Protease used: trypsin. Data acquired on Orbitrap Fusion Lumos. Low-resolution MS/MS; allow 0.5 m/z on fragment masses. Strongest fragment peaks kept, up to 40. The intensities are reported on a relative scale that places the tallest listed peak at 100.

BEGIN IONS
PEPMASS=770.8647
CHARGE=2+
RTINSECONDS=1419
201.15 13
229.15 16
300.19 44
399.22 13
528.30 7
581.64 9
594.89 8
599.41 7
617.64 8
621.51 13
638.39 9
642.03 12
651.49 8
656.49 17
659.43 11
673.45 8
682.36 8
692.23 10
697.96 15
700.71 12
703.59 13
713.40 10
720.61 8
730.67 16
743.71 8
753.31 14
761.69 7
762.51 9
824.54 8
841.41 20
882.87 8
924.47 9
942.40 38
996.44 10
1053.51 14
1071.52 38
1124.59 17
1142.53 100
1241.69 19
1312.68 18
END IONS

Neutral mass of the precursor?
Result 1539.715 Da; calc: (m/z − 1.00728) × 2.

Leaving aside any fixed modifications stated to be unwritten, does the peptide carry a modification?
No.

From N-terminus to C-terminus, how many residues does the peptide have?
14 residues long.

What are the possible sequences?
DIAVAETANQDEHK
Confidence: 0.99
Competing matches: none in contention

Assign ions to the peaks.
528.30 (y4), 841.41 (y7), 942.40 (y8), 1071.52 (y9), 1142.53 (y10), 1241.69 (y11), 621.51 (y11^2), 1312.68 (y12), 713.40 (y13^2), 229.15 (b2), 300.19 (b3), 399.22 (b4), 599.41 (b6), 697.96 (b13^2), 638.39 (y5-18), 753.31 (y6-17), 824.54 (y7-17), 924.47 (y8-18), 1053.51 (y9-18), 1124.59 (y10-18), 682.36 (b7-18), 996.44 (b10-17), 201.15 (a2), 761.69 (precursor-18^2)

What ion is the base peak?
m/z 1142.53 is y10: the last 10 residues (AETANQDEHK), charge 1+.

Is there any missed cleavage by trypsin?
Zero.

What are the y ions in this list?
y4, y7, y8, y9, y10, y11, y12 and y13.